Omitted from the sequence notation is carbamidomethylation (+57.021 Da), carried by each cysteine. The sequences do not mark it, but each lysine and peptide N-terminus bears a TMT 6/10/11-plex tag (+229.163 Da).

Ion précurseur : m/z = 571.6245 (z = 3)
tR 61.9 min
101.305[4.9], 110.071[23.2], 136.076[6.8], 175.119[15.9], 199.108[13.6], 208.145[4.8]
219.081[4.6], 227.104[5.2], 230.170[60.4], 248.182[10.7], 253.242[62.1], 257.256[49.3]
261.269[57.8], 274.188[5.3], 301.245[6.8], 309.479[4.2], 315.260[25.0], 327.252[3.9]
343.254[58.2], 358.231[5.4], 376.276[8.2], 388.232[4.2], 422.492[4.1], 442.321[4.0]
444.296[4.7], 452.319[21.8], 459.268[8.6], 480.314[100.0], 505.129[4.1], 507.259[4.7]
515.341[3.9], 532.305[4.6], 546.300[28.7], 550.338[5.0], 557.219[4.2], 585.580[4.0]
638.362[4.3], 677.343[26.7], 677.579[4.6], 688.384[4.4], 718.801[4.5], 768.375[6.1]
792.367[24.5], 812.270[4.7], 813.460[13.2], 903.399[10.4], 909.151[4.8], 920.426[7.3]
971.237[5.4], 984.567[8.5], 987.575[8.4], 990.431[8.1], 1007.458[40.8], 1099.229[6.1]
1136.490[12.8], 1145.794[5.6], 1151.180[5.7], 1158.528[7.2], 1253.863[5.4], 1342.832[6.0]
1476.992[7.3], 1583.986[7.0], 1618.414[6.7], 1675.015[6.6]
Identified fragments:
175.119 y1
274.188 y2
388.232 y3
459.268 y4
546.300 y5
677.343 y6
792.367 y7
920.426 y8
1007.458 y9
343.254 b1
480.314 b2
903.399 y8-NH3
990.431 y9-NH3
315.260 a1
452.319 a2
199.108 int PE-CO
219.081 int MS
227.104 int PE
557.219 int PESQD
110.071 Imm-H
230.170 whole tag
Call: IHPESQDMSANVR 99%
Modified residues: only the fixed ones | Elemental formula: C68[13C]4H118N21[15N]O24S | Theoretical neutral mass: 1711.8515 Da | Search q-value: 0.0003 | Precursor neutral mass: 1711.852 Da

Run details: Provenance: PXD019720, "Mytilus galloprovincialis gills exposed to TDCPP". Species: Mytilus galloprovincialis. Experimental condition: run type: fraction series; material: gills; mixed conditions: control, solvent control (acetone) and TDCPP 10 µg/L at 7 and 28 days; extract: high pH reversed-phase peptide fraction; fraction: fraction 5. The digesting enzyme was trypsin. Spectra were acquired on LTQ Orbitrap Elite.